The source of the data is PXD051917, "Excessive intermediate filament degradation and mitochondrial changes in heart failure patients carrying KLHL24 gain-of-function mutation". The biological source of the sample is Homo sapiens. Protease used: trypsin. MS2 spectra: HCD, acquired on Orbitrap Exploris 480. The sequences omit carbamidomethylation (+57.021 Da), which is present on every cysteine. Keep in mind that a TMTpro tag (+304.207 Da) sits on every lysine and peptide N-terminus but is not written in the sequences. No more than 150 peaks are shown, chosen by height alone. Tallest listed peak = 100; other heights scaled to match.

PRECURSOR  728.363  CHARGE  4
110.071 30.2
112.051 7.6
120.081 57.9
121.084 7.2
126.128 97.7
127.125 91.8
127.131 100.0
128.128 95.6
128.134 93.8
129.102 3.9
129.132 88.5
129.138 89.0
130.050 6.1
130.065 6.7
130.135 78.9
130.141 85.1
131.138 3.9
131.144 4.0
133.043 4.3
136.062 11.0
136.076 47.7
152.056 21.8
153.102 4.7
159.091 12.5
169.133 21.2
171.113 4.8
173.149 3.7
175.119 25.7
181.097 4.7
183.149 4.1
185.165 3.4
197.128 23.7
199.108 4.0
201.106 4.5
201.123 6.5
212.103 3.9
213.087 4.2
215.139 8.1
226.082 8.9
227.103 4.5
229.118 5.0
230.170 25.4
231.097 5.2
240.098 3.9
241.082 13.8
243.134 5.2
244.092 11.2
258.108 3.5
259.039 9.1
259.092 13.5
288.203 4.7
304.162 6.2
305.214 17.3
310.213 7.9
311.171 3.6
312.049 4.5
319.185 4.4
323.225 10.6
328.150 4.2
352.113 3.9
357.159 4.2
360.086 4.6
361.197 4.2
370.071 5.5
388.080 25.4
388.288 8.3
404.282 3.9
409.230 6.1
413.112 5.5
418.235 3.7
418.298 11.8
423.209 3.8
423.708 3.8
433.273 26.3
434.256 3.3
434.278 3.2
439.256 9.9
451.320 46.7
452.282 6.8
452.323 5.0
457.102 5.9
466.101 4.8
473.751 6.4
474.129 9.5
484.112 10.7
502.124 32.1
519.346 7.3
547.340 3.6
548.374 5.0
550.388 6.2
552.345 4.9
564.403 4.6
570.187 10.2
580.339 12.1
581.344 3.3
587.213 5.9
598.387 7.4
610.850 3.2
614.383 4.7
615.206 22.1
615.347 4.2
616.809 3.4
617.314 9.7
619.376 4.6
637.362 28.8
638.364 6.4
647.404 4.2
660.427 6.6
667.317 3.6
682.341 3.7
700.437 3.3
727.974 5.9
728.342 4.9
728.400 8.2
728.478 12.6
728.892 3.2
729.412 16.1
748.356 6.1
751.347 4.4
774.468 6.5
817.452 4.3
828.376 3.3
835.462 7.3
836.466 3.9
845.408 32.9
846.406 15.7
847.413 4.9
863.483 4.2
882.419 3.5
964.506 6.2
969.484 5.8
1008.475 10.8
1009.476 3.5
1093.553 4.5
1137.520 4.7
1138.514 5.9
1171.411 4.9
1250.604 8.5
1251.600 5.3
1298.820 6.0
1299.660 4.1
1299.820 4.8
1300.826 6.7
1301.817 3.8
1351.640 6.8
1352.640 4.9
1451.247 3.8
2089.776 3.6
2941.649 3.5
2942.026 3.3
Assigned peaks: 175.119 = y1 +R, 361.197 = y2 +W, 617.314 = y4 +QQ, 748.356 = y5 +M, 845.408 = y6 +P, 423.209 = y6²⁺, 1008.475 = y7 +Y, 1137.520 = y8 +E, 1250.604 = y9 +L, 433.273 = b1 +Q, 580.339 = b2 +F, 637.362 = b3 +G, 835.462 = b5 +PT, 964.506 = b6 +E, 1093.553 = b7 +E, 1351.640 = b9 +EE, 828.376 = y6-NH3, 817.452 = b5-H2O, 552.345 = a2, 310.213 = internal IPV, 328.150 = internal PTE, 357.159 = internal PMQ, 439.256 = internal EIPV, 120.081 = imm. F, 136.076 = imm. Y, 159.091 = imm. W, 305.214 = whole tag, 126.128 = reporter ion, 127.125 = reporter ion, 127.131 = reporter ion, 128.128 = reporter ion, 128.134 = reporter ion, 129.132 = reporter ion, 129.138 = reporter ion, 130.135 = reporter ion, 130.141 = reporter ion, 131.138 = reporter ion, 131.144 = reporter ion, 121.084 = imm. F+i, 423.708 = y6²⁺+i, 434.278 = b1+i, 581.344 = b2+i, 638.364 = b3+i, 836.466 = b5+i, 846.406 = y6+i, 847.413 = y6+2i, 1009.476 = y7+i, 1138.514 = y8+i, 1251.600 = y9+i, 1352.640 = b9+i
Suggested sequence: QFGPTEEEEIPVLEYPMQQWR, secure
Modifications: only the fixed ones
Theoretical neutral mass: 2909.4230 Da
Cleavages seen: 15 of 20
Protein's organism: Homo sapiens
Stretches of unproven order: P4-T5, I10-V12